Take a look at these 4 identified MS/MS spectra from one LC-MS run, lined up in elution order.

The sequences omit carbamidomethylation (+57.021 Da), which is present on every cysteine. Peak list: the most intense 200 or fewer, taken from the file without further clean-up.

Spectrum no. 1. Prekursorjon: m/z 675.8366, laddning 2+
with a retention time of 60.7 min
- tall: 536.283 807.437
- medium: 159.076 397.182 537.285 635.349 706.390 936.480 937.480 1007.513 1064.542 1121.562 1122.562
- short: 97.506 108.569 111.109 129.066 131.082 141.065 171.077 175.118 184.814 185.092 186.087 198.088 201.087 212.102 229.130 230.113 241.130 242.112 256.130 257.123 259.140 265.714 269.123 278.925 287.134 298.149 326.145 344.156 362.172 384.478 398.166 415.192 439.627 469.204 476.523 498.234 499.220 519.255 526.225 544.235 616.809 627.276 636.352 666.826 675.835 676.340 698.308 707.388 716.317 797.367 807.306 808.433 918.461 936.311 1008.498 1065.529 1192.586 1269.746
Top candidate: GTAGNDQGRRYR (fairly high, 90%)
Mods: none
Precursor mass error: +2.8 ppm
Bonds covered: 4 of 11
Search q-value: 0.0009
Precursor neutral mass: 1349.659 Da
Explained peaks: 159.076 [b2]; 1121.562 [y9]; 1064.542 [y8]; 1122.562 [y9 isotope]; 230.113 [b3]; 175.118 [y1]; 287.134 [b4]; 666.826 [prec-H2O 2+]; 675.835 [prec 2+]; 676.340 [prec 2+ isotope]; 131.082 [a2]; 269.123 [b4-H2O]; 212.102 [b3-H2O]; 1192.586 [y10]; 344.156 [int. TAGN]; 141.065 [b2-H2O]; 259.140 [a4]; 498.234 [b10-H2O 2+]

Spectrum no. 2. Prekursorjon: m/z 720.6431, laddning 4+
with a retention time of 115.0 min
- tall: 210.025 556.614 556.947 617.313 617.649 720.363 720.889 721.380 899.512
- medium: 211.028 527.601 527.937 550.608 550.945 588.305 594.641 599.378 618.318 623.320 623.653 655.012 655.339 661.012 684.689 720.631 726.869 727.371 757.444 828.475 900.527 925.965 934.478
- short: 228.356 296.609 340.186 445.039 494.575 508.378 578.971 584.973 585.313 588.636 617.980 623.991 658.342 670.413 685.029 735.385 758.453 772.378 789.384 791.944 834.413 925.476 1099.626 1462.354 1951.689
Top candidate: GRYPSEVLREQHQSLSLAASAPELIK (fairly high, 90%)
Mods: none
Precursor mass error: +4.6 ppm
Bonds covered: 12 of 25
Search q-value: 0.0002
Precursor neutral mass: 2878.543 Da
Explained peaks: 556.614 [b14 3+]; 556.947 [b14 3+ isotope]; 899.512 [y9]; 623.653 [b16 3+ isotope]; 726.869 [b12 2+]; 828.475 [y8]; 599.378 [y5]; 623.320 [b16 3+]; 527.601 [b13 3+]; 757.444 [y7]; 727.371 [b12 2+ isotope]; 684.689 [b18 3+]; 661.012 [b17 3+]; 925.965 [b16-NH3 2+]; 527.937 [b13 3+ isotope]; 934.478 [b16 2+]; 340.186 [int. PEL]; 670.413 [y6]; 585.313 [b10-H2O 2+]; 685.029 [b18 3+ isotope]; 1099.626 [y11]; 758.453 [y7 isotope]; 925.476 [b16-H2O 2+]; 658.342 [b11 2+]; 623.991 [b16 3+ 2nd isotope]; 789.384 [b7]; 834.413 [b14 2+]

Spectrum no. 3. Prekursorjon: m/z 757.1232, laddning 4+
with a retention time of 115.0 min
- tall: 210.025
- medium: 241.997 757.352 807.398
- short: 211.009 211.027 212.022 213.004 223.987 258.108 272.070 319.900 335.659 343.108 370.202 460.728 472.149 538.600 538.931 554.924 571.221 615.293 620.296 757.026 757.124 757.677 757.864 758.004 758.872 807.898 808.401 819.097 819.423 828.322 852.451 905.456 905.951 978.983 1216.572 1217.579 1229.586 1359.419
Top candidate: [-17.0265]-QCAEVGEALKFPVPSSLSAGEHKDATASR (fairly high, 90%)
Mods: cyclisation to pyroglutamate on the N-terminus
Precursor mass error: +0.9 ppm
Bonds covered: 10 of 28
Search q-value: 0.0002
Precursor neutral mass: 3024.464 Da
Explained peaks: 807.398 [y16 2+]; 807.898 [y16 2+ isotope]; 757.124 [prec 4+]; 905.456 [y18 2+]; 472.149 [b4]; 538.600 [y16 3+]; 1216.572 [b11]; 343.108 [b3]; 819.097 [y24 3+]; 905.951 [y18 2+ isotope]; 1229.586 [y12]; 1217.579 [b11 isotope]; 571.221 [b5]; 272.070 [b2]; 620.296 [y6]; 538.931 [y16 3+ isotope]; 978.983 [y19 2+]; 828.322 [b8]; 808.401 [y16 2+ 2nd isotope]; 258.108 [int. GEA]; 615.293 [y12 2+]

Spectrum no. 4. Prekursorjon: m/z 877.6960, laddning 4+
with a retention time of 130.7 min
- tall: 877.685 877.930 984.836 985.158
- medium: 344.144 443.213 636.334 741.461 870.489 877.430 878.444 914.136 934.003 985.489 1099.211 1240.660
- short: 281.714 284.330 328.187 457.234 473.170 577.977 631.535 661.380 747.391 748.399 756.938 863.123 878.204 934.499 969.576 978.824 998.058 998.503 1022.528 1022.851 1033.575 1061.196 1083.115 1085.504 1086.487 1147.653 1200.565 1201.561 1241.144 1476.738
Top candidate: VIDDLPDMEGEEVAKPQEWGATKVEPVGLLSR (fairly high, 90%)
Mods: none
Precursor mass error: -1.5 ppm
Bonds covered: 13 of 31
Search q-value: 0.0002
Precursor neutral mass: 3506.755 Da
Explained peaks: 984.836 [y27 3+]; 443.213 [b4]; 934.003 [y17 2+]; 1240.660 [y23 2+]; 1099.211 [y30 3+]; 344.144 [int. IDD]; 741.461 [y7]; 914.136 [y25 3+]; 473.170 [int. PDME]; 1022.528 [y28 3+]; 934.499 [y17 2+ isotope]; 969.576 [y9]; 1476.738 [y27 2+]; 1083.115 [y20 2+]; 998.058 [y18 2+]; 1033.575 [y19 2+]; 756.938 [y14 2+]; 328.187 [b3]

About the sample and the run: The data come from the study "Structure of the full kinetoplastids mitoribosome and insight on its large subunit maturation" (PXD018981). Species listed for the study: Leishmania tarentolae and Trypanosoma cruzi cruzi. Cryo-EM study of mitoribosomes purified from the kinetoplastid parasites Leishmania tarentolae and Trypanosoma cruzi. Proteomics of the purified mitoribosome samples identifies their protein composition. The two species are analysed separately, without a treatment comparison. The peptides come from proteins digested with trypsin. Mass spectrometer used: Q Exactive.